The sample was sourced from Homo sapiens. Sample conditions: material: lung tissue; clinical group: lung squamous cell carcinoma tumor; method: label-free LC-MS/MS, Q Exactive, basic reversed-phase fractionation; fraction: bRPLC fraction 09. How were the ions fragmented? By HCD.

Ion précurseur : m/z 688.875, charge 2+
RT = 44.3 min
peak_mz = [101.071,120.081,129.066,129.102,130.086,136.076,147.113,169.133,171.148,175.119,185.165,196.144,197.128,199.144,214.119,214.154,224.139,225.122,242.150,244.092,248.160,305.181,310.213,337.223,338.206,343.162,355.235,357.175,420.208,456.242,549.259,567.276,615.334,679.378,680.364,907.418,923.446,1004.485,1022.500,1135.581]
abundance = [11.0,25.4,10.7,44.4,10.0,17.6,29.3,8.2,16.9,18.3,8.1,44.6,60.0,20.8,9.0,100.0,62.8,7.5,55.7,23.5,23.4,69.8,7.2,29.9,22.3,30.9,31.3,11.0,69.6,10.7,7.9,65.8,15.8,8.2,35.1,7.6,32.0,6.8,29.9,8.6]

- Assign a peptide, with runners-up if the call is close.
  QLIVNEIFN(deam)GTK (almost certain)

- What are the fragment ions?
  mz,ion
101.071,a(1)
120.081,imm(F)
129.102,y(1)-H2O
130.086,y(1)-NH3
147.113,y(1)
214.119,int VN
214.154,a(2)
224.139,b(2)-H2O
225.122,b(2)-NH3
242.150,b(2)
244.092,int NE
248.160,y(2)
305.181,y(3)
337.223,b(3)-H2O
338.206,b(3)-NH3
343.162,int VNE
355.235,b(3)
357.175,int NEI
420.208,y(4)
456.242,int IVNE
567.276,y(5)
679.378,b(6)-H2O
680.364,y(6)
923.446,y(8)

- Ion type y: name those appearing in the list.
  y1, y2, y3, y4, y5, y6 and y8.